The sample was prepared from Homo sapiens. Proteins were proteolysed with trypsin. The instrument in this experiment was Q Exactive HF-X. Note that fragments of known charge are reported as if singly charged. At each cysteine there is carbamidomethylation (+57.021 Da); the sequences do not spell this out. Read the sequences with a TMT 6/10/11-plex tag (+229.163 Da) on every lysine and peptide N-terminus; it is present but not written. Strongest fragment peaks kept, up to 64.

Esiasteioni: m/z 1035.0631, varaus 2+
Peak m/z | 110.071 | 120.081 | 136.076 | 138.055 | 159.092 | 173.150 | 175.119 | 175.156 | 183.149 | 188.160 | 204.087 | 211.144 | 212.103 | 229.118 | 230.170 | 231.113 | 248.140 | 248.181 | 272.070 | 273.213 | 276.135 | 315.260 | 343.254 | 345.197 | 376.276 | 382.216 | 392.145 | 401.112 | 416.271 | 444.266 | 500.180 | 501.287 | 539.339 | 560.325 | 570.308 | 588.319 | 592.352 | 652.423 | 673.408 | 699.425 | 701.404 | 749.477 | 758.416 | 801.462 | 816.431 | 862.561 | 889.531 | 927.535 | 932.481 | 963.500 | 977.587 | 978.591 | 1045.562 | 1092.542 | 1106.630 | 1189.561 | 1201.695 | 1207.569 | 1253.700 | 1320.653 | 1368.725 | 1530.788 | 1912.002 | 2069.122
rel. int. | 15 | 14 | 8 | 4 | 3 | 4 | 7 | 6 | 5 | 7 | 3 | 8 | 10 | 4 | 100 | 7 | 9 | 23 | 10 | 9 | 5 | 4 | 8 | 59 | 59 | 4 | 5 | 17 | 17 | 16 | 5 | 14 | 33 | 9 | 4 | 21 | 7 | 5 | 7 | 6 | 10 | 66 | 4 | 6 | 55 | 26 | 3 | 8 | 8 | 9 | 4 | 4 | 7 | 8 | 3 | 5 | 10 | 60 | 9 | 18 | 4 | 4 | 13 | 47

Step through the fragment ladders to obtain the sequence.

Precursor neutral mass is 2068.112 Da (m/z 1035.0631, charge state 2+).

y series, C-terminal residue first, counted from water plus a proton (19.018):
y1 376.276: +357.258 = K(+229.16)
y2 539.339: +163.063 = Y
y3 652.423: +113.084 = L/I
y4 749.477: +97.054 = P
y5 862.561: +113.084 = L/I
y6 977.587: +115.026 = D
y7 1106.630: +129.043 = E
y8 1253.700: +147.070 = F
y9 1368.725: +115.025 = D
Difference between MH+ and the last y ion: 700.39 = an unassigned stretch

Beginning at a proton (1.007), read the b ions from the N-terminus:
b1 345.197: +344.190 = D with the terminal +229.16
b2 444.266: +99.069 = V
b3 501.287: +57.021 = G
b4 588.319: +87.032 = S
b5 701.404: +113.085 = L/I
b6 816.431: +115.027 = D
b7 963.500: +147.069 = F
b8 1092.542: +129.042 = E
b9 1207.569: +115.027 = D
b10 1320.653: +113.084 = L/I
b12 1530.788: +210.135 = a gap that may be L/I + P (this step gives no order)
From the last b ion to the whole peptide (MH+ - H2O): 520.32 = a gap that may be K(+229.16) + Y (this step gives no order)

The matching peptide is DVGSLDFEDLPLYK; 2068.113 Da is its calculated mass. The mass differences alone cannot distinguish L from I.

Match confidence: 99%
Peak assignments: 120.081 is F immonium; 136.076 is Y immonium; 183.149 is LP-CO internal; 211.144 is LP internal; 229.118 is LD internal; 230.170 is cleaved tag; 345.197 is b(1); 376.276 is y(1); 392.145 is DFE internal; 416.271 is a(2); 444.266 is b(2); 501.287 is b(3); 539.339 is y(2); 560.325 is a(4); 570.308 is b(4)-H2O; 588.319 is b(4); 652.423 is y(3); 673.408 is a(5); 701.404 is b(5); 749.477 is y(4); 816.431 is b(6); 862.561 is y(5); 963.500 is b(7); 977.587 is y(6); 978.591 is y(6) M+1; 1092.542 is b(8); 1106.630 is y(7); 1189.561 is b(9)-H2O; 1207.569 is b(9); 1253.700 is y(8); 1320.653 is b(10); 1368.725 is y(9); 1530.788 is b(12); 2069.122 is parent